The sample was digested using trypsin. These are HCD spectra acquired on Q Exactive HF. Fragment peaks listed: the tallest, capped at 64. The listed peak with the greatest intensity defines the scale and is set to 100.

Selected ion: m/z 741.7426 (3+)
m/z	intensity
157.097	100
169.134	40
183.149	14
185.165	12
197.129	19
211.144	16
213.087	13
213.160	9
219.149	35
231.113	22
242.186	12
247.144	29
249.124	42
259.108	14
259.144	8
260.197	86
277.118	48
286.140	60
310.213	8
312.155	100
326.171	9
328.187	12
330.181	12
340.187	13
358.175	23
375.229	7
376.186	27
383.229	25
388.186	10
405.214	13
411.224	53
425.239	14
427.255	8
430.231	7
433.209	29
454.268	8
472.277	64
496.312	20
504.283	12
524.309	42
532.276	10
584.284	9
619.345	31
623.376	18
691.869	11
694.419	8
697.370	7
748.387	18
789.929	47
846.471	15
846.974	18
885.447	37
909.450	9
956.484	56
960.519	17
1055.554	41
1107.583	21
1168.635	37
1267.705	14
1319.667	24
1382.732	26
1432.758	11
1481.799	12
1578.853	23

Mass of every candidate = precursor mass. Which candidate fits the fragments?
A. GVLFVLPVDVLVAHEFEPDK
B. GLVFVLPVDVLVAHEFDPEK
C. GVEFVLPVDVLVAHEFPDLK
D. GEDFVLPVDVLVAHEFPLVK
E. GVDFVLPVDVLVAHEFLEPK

Best fit: C
Matched fragment ions of the b and y series: 1 for A, 0 for B, 18 for C, 0 for D and 1 for E.

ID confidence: 0.99
Ions assigned: b2 at 157.097; internal PV-CO at 169.134; internal LP-CO at 183.149; internal VL-CO at 185.165; internal PV at 197.129; internal LP at 211.144; internal PD at 213.087; internal VL at 213.160; internal FV-CO at 219.149; y2-H2O at 242.186; internal FV at 247.144; internal EF-CO at 249.124; internal EF-H2O at 259.108; y2 at 260.197; internal EF at 277.118; b3 at 286.140; internal VLP at 310.213; internal PVD at 312.155; internal PDL at 326.171; internal DVL at 328.187; internal VEF-H2O at 358.175; internal VEF at 376.186; a4 at 405.214; internal PVDV at 411.224; internal LPVD at 425.239; internal VDVL at 427.255; b4 at 433.209; y4-H2O at 454.268; y4 at 472.277; a5 at 504.283; internal PVDVL at 524.309; b5 at 532.276; y5 at 619.345; internal PVDVLV at 623.376; y12 2+ at 691.869; y6 at 748.387; y14 2+ at 789.929; y15 2+ at 846.471; y15 2+ M+1 at 846.974; y7 at 885.447; y8 at 956.484; y9 at 1055.554; y10 at 1168.635; y12 at 1382.732; y13 at 1481.799; y14 at 1578.853